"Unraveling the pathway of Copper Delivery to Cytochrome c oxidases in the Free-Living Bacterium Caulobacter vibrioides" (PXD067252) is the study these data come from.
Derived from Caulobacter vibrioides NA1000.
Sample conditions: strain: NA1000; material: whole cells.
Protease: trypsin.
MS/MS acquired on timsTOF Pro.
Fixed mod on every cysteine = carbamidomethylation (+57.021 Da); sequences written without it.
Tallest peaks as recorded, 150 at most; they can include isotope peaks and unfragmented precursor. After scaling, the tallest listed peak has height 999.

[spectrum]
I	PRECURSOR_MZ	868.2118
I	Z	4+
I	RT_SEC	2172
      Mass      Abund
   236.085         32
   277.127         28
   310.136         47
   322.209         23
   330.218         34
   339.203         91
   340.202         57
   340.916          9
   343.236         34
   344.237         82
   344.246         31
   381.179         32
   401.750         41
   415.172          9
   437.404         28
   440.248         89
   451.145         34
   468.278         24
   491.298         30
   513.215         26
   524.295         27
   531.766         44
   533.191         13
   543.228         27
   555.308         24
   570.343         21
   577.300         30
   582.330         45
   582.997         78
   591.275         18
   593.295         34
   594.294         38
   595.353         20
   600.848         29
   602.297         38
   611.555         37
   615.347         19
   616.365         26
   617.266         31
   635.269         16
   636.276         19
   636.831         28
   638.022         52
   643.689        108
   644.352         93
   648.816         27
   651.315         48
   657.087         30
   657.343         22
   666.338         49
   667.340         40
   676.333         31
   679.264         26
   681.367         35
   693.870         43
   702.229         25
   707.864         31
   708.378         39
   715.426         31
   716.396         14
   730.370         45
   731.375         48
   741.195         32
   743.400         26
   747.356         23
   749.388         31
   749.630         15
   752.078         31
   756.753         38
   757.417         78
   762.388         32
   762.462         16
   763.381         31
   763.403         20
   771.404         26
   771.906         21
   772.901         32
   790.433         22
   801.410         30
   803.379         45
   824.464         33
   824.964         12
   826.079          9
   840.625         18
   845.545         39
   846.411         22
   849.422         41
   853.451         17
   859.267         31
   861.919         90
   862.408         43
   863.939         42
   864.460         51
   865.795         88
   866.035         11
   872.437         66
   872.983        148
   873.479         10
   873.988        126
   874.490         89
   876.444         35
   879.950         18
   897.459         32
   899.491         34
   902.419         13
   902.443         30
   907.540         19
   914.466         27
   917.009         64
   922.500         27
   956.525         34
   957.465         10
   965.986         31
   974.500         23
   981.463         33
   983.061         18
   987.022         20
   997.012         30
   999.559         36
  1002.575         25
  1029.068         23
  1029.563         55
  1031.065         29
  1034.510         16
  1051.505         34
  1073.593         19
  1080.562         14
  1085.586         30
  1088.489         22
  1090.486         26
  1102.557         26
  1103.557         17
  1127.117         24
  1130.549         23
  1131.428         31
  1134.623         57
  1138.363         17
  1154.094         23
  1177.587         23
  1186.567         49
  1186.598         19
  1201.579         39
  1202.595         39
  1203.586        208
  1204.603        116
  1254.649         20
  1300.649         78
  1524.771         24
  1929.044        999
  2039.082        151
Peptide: LADDGYKLPETPLQPSPPAPKPTLAAADGSQPVK - 90%
Formula: C156H249N39O50 | Calculated monoisotopic mass: 3468.8141 Da | Share of listed intensity explained: 43% | Bond coverage: 15 of 33 | Taxon: Caulobacter vibrioides
Assignments: 1929.044 -> y_20 | 1203.586 -> b_11 | 2039.082 -> y_21-H2O | 872.983 -> y_18++ | 643.689 -> y_20+++ | 339.203 -> internal PLQ | 440.248 -> internal TPLQ | 1300.649 -> b_12 | 872.437 -> y_9 | 1029.563 -> y_21++ isotope | 864.460 -> y_18-NH3++ | 1186.567 -> b_11-NH3 | 582.330 -> y_18+++ | 730.370 -> y_7 | 863.939 -> precursor-NH3++++ | 602.297 -> b_11++ | 876.444 -> b_8 | 956.525 -> y_20-NH3++ | 343.236 -> y_3 | 451.145 -> internal DDGY | 593.295 -> b_11-H2O++ | 824.464 -> y_17++ | 762.388 -> b_14-H2O++ | 617.266 -> b_6-H2O | 491.298 -> internal PPAPK | 801.410 -> y_8 | 1085.586 -> y_22++ | 771.404 -> b_14++ | 1102.557 -> b_10 | 1524.771 -> b_14-NH3 | 1029.068 -> y_21++ | 771.906 -> b_14++ isotope | 987.022 -> b_19-H2O++ | 1254.649 -> y_13 | 615.347 -> y_6 | 1103.557 -> b_10 isotope | 635.269 -> b_6 | 824.964 -> y_17++ isotope | 873.479 -> y_18++ isotope